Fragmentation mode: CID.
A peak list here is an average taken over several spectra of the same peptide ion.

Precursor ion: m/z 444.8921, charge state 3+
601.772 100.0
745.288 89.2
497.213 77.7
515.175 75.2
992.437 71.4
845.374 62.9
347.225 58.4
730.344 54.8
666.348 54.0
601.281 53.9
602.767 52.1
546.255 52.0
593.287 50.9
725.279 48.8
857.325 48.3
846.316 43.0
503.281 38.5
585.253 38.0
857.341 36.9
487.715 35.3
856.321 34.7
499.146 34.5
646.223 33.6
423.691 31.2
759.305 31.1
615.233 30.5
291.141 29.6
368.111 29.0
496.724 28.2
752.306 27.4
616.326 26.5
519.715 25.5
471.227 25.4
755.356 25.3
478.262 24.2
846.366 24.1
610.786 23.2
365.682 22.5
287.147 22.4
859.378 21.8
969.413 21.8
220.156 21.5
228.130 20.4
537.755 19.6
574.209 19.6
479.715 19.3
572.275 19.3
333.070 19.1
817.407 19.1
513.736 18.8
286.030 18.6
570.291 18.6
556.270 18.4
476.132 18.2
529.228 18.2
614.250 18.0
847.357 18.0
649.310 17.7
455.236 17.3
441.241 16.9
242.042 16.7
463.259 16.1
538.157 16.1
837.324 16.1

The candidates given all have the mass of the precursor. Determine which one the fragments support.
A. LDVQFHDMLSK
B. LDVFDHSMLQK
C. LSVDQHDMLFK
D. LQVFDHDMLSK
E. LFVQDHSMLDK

LQVFDHDMLSK, option D.

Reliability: very strong
Peak annotations: 347.23 = y3 | 478.26 = y4 | 593.29 = y5 | 730.34 = y6 | 365.68 = y6++ | 845.37 = y7 | 992.44 = y8 | 496.72 = y8++ | 546.26 = y9++ | 487.72 = y8-H2O++ | 601.28 = y10-H2O++ | 601.77 = y10-NH3++ | 969.41 = b8-NH3 | 585.25 = b10-NH3++ | 368.11 = internal-DHD | 497.21 = internal-HDML | 499.15 = internal-DHDM | 515.18 = internal-FDHD | 846.37 = y7 M+1 | 847.36 = y7 M+2